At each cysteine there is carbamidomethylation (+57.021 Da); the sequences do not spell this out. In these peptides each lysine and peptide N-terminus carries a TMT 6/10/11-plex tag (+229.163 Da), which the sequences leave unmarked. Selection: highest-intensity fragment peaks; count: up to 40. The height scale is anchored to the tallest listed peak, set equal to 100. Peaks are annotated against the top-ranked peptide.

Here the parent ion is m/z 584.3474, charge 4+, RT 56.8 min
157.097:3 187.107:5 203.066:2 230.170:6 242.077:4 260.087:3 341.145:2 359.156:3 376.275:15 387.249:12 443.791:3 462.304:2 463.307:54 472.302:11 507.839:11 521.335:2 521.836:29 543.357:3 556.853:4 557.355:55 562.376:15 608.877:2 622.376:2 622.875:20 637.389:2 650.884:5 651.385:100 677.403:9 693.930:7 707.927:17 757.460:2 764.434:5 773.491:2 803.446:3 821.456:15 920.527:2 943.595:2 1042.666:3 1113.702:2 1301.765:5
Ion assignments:
  157.097 internal-GV
  187.107 internal-VS
  203.066 internal-SD
  230.170 tag ion
  242.077 internal-GSD-18
  260.087 internal-GSD
  359.156 internal-VGSD
  376.275 y1
  387.249 b3^2+
  443.791 b4^2+
  463.307 y2
  472.302 b5^2+
  521.836 b6^2+
  557.355 b7^2+
  562.376 y3
  622.875 b8^2+
  651.385 b9^2+
  677.403 y4
  707.927 b10^2+
  757.460 b11^2+
  764.434 y5
  773.491 b3
  803.446 y6-18
  821.456 y6
  920.527 y7
  943.595 b5
  1042.666 b6
  1113.702 b7
  1301.765 b9
Interpretation: KADIGVAMGIVGSDVSK
Chance of being right: 99%
Monoisotopic mass: 2333.3597 Da | Precursor mass error: +0.3 ppm | Explained intensity: 90% | Protein's organism: Mus musculus | Neutral mass: 2333.360 Da

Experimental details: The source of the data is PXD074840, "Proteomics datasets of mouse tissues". This one is from Mus musculus. The enzyme used for digestion was trypsin. The fragmentation method was HCD, and the measurements were made on Orbitrap Exploris 240.